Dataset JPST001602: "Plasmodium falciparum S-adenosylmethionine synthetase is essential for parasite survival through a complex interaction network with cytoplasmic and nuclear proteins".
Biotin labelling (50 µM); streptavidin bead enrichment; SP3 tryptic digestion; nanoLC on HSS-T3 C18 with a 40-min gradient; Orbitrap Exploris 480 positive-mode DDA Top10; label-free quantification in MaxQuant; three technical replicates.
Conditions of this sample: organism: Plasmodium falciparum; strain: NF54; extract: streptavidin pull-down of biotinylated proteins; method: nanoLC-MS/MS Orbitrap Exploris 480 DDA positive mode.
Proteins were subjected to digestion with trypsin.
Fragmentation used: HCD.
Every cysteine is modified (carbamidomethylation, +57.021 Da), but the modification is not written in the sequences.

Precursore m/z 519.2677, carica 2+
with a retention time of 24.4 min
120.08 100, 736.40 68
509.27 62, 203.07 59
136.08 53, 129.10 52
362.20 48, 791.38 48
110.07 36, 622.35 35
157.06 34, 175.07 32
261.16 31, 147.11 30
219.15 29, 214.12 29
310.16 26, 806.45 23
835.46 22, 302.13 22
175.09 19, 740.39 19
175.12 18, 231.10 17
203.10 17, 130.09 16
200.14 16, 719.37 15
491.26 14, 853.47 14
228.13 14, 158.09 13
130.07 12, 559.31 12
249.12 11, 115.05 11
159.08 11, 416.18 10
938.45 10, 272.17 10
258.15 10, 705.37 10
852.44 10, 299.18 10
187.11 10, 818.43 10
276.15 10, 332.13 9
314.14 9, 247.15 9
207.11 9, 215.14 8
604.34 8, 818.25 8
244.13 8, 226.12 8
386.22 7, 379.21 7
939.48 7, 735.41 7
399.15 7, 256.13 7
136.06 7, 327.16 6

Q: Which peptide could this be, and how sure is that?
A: SDVNIFTNK
Probability correct: 99%

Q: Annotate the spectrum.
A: immonium F = 120.08, y1-H2O = 129.10, y1-NH3 = 130.09, y1 = 147.11, a2 = 175.07, internal NI-CO = 200.14, b2 = 203.07, internal VN = 214.12, internal NI = 228.13, y2-NH3 = 244.13, internal FT = 249.12, y2 = 261.16, b3 = 302.13, y3 = 362.20, b4-NH3 = 399.15, b4 = 416.18, y4-H2O = 491.26, y4 = 509.27, y5 = 622.35, y6-NH3 = 719.37, y6 = 736.40, y7 = 835.46

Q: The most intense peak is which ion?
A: m/z 120.08, ion immonium F, the immonium ion of phenylalanine.